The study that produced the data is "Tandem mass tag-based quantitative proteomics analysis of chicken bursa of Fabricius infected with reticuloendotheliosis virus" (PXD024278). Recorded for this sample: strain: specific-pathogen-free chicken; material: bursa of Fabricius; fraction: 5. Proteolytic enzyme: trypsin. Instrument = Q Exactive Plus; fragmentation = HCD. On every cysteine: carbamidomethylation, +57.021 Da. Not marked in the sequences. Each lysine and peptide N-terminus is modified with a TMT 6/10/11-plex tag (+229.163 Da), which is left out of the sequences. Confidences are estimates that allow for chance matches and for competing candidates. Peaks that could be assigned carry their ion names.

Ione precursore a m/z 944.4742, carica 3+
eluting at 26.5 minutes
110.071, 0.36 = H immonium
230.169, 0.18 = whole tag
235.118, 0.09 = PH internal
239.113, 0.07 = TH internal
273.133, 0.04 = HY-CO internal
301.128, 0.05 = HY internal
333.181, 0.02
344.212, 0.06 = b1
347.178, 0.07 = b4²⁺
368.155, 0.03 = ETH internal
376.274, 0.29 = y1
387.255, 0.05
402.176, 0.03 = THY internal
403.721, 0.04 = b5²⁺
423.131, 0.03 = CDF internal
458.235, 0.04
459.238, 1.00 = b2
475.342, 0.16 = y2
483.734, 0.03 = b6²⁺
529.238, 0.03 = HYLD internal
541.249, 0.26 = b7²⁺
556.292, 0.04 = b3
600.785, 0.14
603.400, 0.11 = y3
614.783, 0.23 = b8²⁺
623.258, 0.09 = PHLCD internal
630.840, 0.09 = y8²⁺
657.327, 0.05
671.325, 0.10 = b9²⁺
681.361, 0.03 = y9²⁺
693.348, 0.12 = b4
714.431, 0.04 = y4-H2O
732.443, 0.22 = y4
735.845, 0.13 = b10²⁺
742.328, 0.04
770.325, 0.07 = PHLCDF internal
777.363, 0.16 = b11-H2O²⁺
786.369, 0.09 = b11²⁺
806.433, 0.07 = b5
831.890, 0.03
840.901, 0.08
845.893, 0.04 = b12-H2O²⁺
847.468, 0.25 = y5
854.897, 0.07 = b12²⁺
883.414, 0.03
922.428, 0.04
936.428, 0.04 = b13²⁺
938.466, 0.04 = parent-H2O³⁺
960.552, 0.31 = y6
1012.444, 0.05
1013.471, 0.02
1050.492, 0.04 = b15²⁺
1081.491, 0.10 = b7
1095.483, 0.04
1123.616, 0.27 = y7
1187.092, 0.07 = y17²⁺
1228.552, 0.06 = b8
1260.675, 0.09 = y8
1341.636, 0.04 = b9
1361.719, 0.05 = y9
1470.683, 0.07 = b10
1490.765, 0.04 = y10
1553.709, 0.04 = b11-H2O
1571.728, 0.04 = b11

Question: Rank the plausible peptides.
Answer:
* NDPHLCDFIETHYLDEQVK (0.99)